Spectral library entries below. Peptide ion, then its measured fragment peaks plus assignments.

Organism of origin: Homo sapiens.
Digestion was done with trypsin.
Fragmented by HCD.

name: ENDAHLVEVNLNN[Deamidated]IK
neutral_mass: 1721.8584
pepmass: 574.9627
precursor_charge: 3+
ions:
  110.072: 22  # imm(H)
  120.082: 7
  129.103: 41  # y1-H2O
  130.087: 20  # y1-NH3
  136.077: 10
  147.114: 31  # y1
  175.120: 7
  181.062: 10
  183.114: 25
  200.140: 13  # internal NL-CO
  201.124: 15  # internal VE-CO
  209.057: 6
  209.105: 7  # internal AH
  211.109: 10  # internal VE-H2O
  214.120: 8  # internal VN
  226.084: 18  # b2-H2O
  228.135: 15  # internal NL
  229.120: 7  # internal VE
  230.080: 14  # internal ND
  242.187: 13  # y2-H2O
  246.183: 6
  251.152: 9  # internal HL
  260.198: 100  # y2
  315.167: 7
  322.189: 8  # internal AHL
  324.132: 8  # internal DAH
  325.153: 12  # internal EVN-H2O
  337.152: 6
  341.110: 10  # b3-H2O
  343.163: 9  # internal EVN
  367.187: 6
  375.226: 22  # y3
  437.218: 8  # internal DAHL
  440.181: 7
  457.203: 12  # internal NLNN[Deamidated]
  471.259: 5  # y4-H2O
  472.243: 6  # y4-NH3
  489.270: 28  # y4
  504.188: 5
  521.213: 21
  532.182: 23
  539.240: 5
  549.209: 84  # b5-H2O
  567.219: 9  # b5
  602.355: 25  # y5
  634.301: 12
  645.266: 22
  662.293: 72  # b6-H2O
  680.296: 10
  699.373: 12  # y6-NH3
  716.400: 30  # y6
  733.365: 6
  744.335: 6
  750.445: 8
  761.361: 52  # b7-H2O
  779.367: 6  # b7
  798.434: 6  # y7-NH3
  815.470: 9  # y7
  839.395: 13
  890.404: 58  # b8-H2O
  908.413: 11  # b8
  909.435: 5
  989.472: 7  # b9-H2O
  1103.524: 5  # b10-H2O
Match confidence: 98%

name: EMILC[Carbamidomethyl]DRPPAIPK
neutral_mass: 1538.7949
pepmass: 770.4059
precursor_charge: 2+
ions:
  101.072: 3
  101.108: 4  # imm(K)
  102.055: 4  # a1
  110.072: 8
  120.081: 10
  129.103: 30  # y1-H2O
  130.087: 7  # y1-NH3
  136.076: 10
  147.113: 18  # y1
  159.092: 3
  175.119: 12
  185.092: 7
  190.054: 10
  201.123: 4
  212.103: 6
  215.139: 4
  226.155: 17  # y2-H2O
  233.096: 12  # a2
  244.093: 8
  244.166: 100  # y2
  246.127: 9  # internal LC[Carbamidomethyl]-CO
  261.091: 28  # b2
  272.172: 7
  274.122: 5  # internal LC[Carbamidomethyl]
  297.193: 5
  357.250: 4  # y3
  359.204: 16
  374.175: 11  # b3
  417.144: 3
  488.247: 7
  516.211: 3
  532.207: 5
  587.316: 4
  590.334: 5
  622.395: 4  # y6
  640.364: 4  # y11++
  717.837: 11
  731.368: 4
  734.384: 4
  761.400: 5  # parent-H2O++
  778.494: 6  # y7
  810.395: 5
  862.444: 5
  893.522: 5  # y8
  918.418: 7  # b7
  923.479: 6
  1009.475: 6
  1011.551: 4
  1036.566: 5
  1053.552: 16  # y9
  1055.532: 4
  1056.521: 4
  1142.551: 4
  1143.556: 5
  1155.559: 3  # a10
  1166.642: 14  # y10
  1183.561: 11  # b10
  1213.582: 4
  1214.591: 8
  1250.646: 4
  1268.651: 29  # a11
  1278.639: 5  # b11-H2O
  1279.721: 4  # y11
  1296.646: 52  # b11
Match confidence: 99%

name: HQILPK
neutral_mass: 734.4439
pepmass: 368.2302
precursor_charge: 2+
ions:
  110.072: 61  # imm(H)
  117.236: 3
  120.082: 2
  129.103: 26  # y1-H2O
  130.086: 6  # y1-NH3
  138.067: 3
  143.118: 2
  147.113: 22  # y1
  155.093: 8
  167.056: 11
  175.034: 2
  184.017: 2
  192.633: 2
  193.083: 3
  199.058: 24
  210.126: 2
  226.155: 28  # y2-H2O
  227.140: 4  # y2-NH3
  232.652: 2
  239.163: 2
  242.150: 3  # internal QI
  243.699: 2
  244.166: 88  # y2
  246.651: 3  # b4++
  248.115: 3  # b2-H2O
  249.098: 9  # b2-NH3
  266.126: 36  # b2
  283.190: 4
  291.628: 2
  295.012: 30
  299.063: 15
  305.993: 3
  327.079: 26
  350.712: 13
  355.235: 3  # internal QIL
  357.251: 5  # y3
  361.199: 13  # b3-H2O
  379.210: 47  # b3
  405.919: 5
  464.302: 11  # a4
  470.335: 11  # y4
  492.294: 100  # b4
  528.282: 6
  581.369: 5  # y5-NH3
  589.346: 4  # b5
  598.393: 29  # y5
  607.362: 5
Match confidence: 99%

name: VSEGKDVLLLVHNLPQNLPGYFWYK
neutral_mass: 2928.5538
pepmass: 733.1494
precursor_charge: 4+
ions:
  110.073: 4  # imm(H)
  129.104: 5  # y1-H2O
  136.077: 5  # imm(Y)
  147.114: 3  # y1
  155.083: 7  # internal PG
  159.093: 4  # imm(W)
  186.126: 3  # internal GK
  226.120: 10  # internal PQ
  252.110: 5  # internal HN
  295.142: 3
  310.179: 7  # y2
  312.169: 3
  318.147: 13  # internal PGY
  322.158: 3
  323.136: 8
  334.158: 4  # internal FW
  340.164: 28  # internal PQN
  365.196: 5  # internal HNL
  437.222: 7
  453.252: 6  # internal NLPQ
  464.266: 6  # internal LVHN
  465.214: 8  # internal PGYF
  480.738: 36  # y7++
  496.259: 13  # y3
  577.349: 6  # b11++
  607.311: 3
  616.298: 6  # b6
  619.684: 3  # b17+++
  623.300: 11
  624.312: 3
  643.330: 5  # y4
  645.877: 10  # b12++
  651.297: 13  # internal PGYFW
  657.380: 9  # b18+++
  690.435: 4
  702.900: 40  # b13++
  704.365: 5
  715.363: 8  # b7
  745.446: 10
  750.438: 3  # b14-H2O++
  750.934: 3  # b14-NH3++
  759.443: 57  # b14++
  786.376: 6
  806.388: 5  # y5
  807.970: 4  # b15++
  814.352: 10
  816.485: 4
  828.457: 10  # b8
  863.405: 13  # y6
  863.985: 3
  872.000: 21  # b16++
  915.531: 4
  916.512: 3
  920.516: 5  # b17-NH3++
  929.021: 32  # b17++
  941.534: 10  # b9
  960.468: 100  # y7
  985.570: 5  # b18++
  1029.596: 4
  1054.621: 7  # b10
  1153.686: 9  # b11
  1187.590: 3  # y9
  1517.869: 7  # b14
  1518.896: 4
Match confidence: 99%